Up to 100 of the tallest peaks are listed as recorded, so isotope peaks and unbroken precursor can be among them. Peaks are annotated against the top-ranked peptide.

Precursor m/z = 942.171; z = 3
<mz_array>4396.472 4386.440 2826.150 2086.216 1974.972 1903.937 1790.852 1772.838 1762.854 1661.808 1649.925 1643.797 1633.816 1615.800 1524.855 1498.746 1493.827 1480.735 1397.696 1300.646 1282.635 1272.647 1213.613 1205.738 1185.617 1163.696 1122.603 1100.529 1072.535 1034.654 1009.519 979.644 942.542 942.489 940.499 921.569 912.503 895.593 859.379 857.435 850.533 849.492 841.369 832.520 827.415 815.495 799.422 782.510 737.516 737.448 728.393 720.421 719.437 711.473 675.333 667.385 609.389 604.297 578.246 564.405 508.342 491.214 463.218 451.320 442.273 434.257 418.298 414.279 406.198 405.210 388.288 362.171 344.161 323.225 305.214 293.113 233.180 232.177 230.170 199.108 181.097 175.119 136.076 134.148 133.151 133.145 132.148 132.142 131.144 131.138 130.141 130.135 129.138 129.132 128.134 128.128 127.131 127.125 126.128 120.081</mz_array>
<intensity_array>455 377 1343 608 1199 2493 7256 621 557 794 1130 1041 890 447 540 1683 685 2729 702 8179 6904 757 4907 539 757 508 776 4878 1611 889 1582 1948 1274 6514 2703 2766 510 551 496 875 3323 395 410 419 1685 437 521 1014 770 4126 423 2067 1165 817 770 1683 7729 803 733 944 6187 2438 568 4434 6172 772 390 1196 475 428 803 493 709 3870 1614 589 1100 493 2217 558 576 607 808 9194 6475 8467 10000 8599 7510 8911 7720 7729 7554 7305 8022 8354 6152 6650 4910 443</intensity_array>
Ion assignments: 126.128: reporter | 127.125: reporter | 127.131: reporter | 128.128: reporter | 128.134: reporter | 129.132: reporter | 129.138: reporter | 130.135: reporter | 130.141: reporter | 131.138: reporter | 131.144: reporter | 132.142: reporter | 132.148: reporter | 133.145: reporter | 133.151: reporter | 134.148: reporter | 136.076: Y immonium | 181.097: internal-PT-H2O | 199.108: internal-PT | 293.113: internal-YE | 305.214: whole tag | 344.161: internal-PTY-H2O | 362.171: internal-PTY | 405.210: b4-H2O 2+ | 406.198: internal-YEL | 414.279: a1 | 442.273: b1 | 451.320: y1 | 491.214: internal-PTYE | 508.342: y2 | 604.297: internal-PTYEL | 609.389: y3 | 667.385: b3 | 675.333: internal-PTYELA | 719.437: y4-H2O | 720.421: y4-NH3 | 737.448: y4 | 799.422: a4 | 827.415: b4 | 832.520: y5-H2O | 850.533: y5 | 912.503: a5 | 921.569: y6 | 940.499: b5 | 1034.654: y7 | 1072.535: a6 | 1100.529: b6 | 1163.696: y8 | 1185.617: a7 | 1213.613: b7 | 1272.647: a8 | 1282.635: b8-H2O | 1300.646: b8 | 1397.696: b9 | 1480.735: b10-H2O | 1498.746: b10 | 1524.855: y11 | 1633.816: a11 | 1643.797: b11-H2O | 1661.808: b11 | 1762.854: a12 | 1772.838: b12-H2O | 1790.852: b12 | 1903.937: b13 | 1974.972: b14
Best candidate: (+304.21)-HPQC(+57.02)LC(+57.02)LSPTYELALQTGK(+304.21) - 99%
Mods: a TMTpro tag on the N-terminus, carbamidomethylation on C4, carbamidomethylation on C6 and a TMTpro tag on K19 | Calculated mass: 2823.4909 Da | Explained intensity: 86% | Bonds covered: 17 of 18 | Source protein: RNA helicase (LOC103058442, A0A9F2KVQ1) | Location: 53-71 | Species: Python bivittatus | Precursor neutral mass: 2823.491 Da | Residues the ladder does not order: P2-Q3

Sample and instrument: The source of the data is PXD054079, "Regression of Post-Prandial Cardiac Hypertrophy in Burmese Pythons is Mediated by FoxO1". In terms of species, the sample is from Python bivittatus. The sample was digested using trypsin. Spectra were acquired on Q Exactive HF-X. Multiply charged fragments may be listed at their singly charged m/z, since the data were charge-deconvoluted.